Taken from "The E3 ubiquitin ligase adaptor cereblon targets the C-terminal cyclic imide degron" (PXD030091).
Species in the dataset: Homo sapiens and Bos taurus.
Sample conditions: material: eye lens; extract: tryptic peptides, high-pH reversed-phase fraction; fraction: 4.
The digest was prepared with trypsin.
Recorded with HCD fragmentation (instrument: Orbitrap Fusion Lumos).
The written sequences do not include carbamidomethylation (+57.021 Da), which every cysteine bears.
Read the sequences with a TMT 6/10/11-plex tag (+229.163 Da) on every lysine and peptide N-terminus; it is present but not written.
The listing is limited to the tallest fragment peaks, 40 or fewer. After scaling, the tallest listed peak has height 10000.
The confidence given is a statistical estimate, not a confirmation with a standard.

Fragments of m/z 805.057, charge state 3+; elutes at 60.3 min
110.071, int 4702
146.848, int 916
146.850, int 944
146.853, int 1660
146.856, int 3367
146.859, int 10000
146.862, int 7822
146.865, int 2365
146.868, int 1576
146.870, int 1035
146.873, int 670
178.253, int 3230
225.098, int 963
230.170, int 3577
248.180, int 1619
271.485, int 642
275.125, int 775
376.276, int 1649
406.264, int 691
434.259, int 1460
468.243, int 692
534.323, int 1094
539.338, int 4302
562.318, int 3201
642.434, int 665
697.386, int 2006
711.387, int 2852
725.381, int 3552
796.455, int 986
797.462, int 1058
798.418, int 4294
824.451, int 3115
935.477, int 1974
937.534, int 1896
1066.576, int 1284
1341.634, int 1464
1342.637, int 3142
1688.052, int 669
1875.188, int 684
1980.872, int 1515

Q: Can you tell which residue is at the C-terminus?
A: The residue is lysine (K).

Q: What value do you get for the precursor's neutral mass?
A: The expression (m/z − 1.00728) × 3 evaluates to 2412.149 Da.

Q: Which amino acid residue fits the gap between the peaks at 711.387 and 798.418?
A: The match is serine (S): gap 87.031, residue mass 87.032.

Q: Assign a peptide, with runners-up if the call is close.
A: {"GFQYVLECDHHSGDYK": "99%"}

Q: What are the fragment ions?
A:
| m/z | ion |
|---|---|
| 110.07 | imm(H) |
| 539.34 | y2 |
| 798.42 | y5 |
| 230.17 | tag ion |
| 725.38 | b4 |
| 562.32 | b3 |
| 824.45 | b5 |
| 711.39 | y4 |
| 697.39 | a4 |
| 935.48 | y6 |
| 937.53 | b6 |
| 376.28 | y1 |
| 1341.63 | b9 |
| 434.26 | b2 |
| 1066.58 | b7 |
| 534.32 | a3 |
| 796.46 | a5 |
| 225.10 | internal-HS |
| 275.13 | internal-HH |
| 468.24 | y6++ |
| 406.26 | a2 |

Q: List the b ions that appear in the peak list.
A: b2, b3, b4, b5, b6, b7 and b9.

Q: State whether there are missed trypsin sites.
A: None.